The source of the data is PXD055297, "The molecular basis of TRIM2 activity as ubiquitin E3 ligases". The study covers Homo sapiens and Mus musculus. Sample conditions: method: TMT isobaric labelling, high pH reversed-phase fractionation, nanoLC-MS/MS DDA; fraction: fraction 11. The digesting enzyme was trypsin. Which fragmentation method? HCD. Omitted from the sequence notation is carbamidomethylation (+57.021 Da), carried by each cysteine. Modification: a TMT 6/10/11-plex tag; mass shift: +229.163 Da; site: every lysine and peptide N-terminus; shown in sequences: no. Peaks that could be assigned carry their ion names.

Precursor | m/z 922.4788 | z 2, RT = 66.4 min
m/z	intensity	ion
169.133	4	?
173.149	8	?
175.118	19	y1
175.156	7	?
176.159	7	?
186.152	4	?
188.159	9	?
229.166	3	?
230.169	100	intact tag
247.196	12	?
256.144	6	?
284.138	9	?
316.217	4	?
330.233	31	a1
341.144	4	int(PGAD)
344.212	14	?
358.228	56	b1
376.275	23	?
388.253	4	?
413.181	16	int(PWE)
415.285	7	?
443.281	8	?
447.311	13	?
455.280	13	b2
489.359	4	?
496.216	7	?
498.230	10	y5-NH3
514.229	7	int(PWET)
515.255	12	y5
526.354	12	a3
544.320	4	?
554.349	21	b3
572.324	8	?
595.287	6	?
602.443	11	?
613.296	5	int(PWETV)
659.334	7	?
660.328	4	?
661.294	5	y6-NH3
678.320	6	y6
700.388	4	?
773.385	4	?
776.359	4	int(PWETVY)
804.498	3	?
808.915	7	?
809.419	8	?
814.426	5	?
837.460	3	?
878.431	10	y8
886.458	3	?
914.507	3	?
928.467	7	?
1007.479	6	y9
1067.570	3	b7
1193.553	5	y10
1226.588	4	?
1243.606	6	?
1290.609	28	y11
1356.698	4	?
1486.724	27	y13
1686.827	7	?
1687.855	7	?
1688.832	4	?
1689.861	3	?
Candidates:
1. QPVPWETVYPGADR - secure, 99%
Chemical formula: C82[13C]4H127N20[15N]O24
Calculated mass: 1842.9467 Da
Precursor error: -2.0 ppm
Matched intensity: 59%
Backbone bonds with an ion: 10 of 13
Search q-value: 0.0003
Observed mass: 1842.943 Da
Residues whose order the peaks leave open: P10-D13
Probably co-isolated: NVEQNNLSDLIK, charge 2, m/z 923.03; its peaks: y1 at 376.275; b2 at 443.281; y2 at 489.359; b3 at 572.324; y3 at 602.443; y5 at 804.498; b5 at 814.426; b6 at 928.467; b9 at 1243.606; b10 at 1356.698